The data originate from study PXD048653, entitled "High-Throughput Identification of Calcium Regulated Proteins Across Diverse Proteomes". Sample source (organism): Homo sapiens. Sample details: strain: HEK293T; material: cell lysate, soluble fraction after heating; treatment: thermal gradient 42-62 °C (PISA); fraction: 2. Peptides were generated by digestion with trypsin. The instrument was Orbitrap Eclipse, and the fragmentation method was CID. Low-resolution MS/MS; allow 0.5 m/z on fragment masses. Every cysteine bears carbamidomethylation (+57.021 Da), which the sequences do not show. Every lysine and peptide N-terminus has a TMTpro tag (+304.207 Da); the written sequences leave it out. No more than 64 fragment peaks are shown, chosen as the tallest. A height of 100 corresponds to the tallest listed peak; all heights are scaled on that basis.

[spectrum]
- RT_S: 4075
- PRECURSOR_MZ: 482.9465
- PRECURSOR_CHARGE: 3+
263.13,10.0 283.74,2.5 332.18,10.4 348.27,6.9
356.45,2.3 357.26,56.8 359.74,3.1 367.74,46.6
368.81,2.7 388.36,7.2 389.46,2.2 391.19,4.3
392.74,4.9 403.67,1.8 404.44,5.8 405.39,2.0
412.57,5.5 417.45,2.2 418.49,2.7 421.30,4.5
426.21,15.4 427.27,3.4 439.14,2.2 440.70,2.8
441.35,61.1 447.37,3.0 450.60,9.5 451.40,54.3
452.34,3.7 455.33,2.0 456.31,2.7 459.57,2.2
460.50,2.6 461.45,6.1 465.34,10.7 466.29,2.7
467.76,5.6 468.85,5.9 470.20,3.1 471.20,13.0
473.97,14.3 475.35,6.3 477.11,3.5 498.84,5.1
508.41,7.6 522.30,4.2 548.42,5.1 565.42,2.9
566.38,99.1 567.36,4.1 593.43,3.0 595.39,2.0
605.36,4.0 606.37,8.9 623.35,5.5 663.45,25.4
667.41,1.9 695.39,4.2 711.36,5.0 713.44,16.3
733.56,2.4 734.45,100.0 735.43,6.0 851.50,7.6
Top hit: VAMGAFDK
Chance of being right: 99%
Chemical formula: C53[13C]14H109N11[15N]4O17S
Calculated mass: 1445.8198 Da
Matched intensity: 70%
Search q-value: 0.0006
Protein: Medium-chain specific acyl-CoA dehydrogenase, mitochondrial (ACADM, P11310)
Neutral mass: 1445.818 Da
Residues the ladder does not order: none
Interpreted peaks: b(4)++ 332.18, y(3)++ 357.26, b(5)++ 367.74, y(4)++ 392.74, y(5)++ 421.30, b(6)++ 441.35, a(2)+ 447.37, y(1)+ 451.40, y(1)+ 13C 452.34, b(2)+ 475.35, y(7)++ 522.30, y(2)+ 566.38, y(2)+ 13C 567.36, b(3)+ 606.37, b(4)+ 663.45, y(3)-H2O+ 695.39, y(3)+ 713.44, b(5)+ 734.45, b(5)+ 13C 735.43